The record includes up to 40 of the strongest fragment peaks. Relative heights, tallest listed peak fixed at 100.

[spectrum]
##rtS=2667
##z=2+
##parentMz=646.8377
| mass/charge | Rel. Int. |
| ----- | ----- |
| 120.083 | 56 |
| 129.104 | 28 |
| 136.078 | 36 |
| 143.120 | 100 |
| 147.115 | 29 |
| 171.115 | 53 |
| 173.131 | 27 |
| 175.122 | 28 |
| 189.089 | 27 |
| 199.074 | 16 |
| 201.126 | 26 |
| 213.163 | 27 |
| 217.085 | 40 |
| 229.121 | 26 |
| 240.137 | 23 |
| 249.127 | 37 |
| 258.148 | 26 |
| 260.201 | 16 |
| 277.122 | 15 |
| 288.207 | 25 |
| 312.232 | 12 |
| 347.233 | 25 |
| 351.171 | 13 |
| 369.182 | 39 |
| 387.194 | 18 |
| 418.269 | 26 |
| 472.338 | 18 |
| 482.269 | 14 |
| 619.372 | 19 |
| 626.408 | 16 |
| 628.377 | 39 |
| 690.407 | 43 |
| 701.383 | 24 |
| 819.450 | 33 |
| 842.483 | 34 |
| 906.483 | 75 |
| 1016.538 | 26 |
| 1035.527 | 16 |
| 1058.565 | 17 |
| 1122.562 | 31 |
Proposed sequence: GLSESEAM[Oxidation]AIIR
How sure: very high, 99%
Elemental formula: C53H93N15O20S
Precursor mass error: +12.9 ppm
Explained intensity: 61%
Species: Carnobacterium maltaromaticum
Order not shown by the fragments: G1-L2, M8-I10
Assigned peaks: 143.12 (a(2)) | 171.12 (b(2)) | 173.13 (int(LS-CO)) | 175.12 (y(1)) | 189.09 (int(SE-CO)) | 199.07 (int(SE-H2O)) | 201.13 (int(LS)) | 217.09 (int(SE)) | 240.14 (b(3)-H2O) | 258.15 (b(3)) | 288.21 (y(2)) | 369.18 (b(4)-H2O) | 387.19 (b(4)) | 619.37 (y(5)) | 626.41 (y(6)-CH4SO) | 690.41 (y(6)) | 819.45 (y(7)) | 842.48 (y(8)-CH4SO) | 906.48 (y(8)) | 1035.53 (y(9)) | 1058.57 (y(10)-CH4SO) | 1122.56 (y(10))

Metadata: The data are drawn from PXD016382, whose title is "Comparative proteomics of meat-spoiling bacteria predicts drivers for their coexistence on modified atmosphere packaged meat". Sample conditions: material: bacterial cells; medium: meat simulation medium; time: exponential growth phase. Proteins were cut into peptides with trypsin. Which instrument and fragmentation? Q Exactive HF-X and HCD.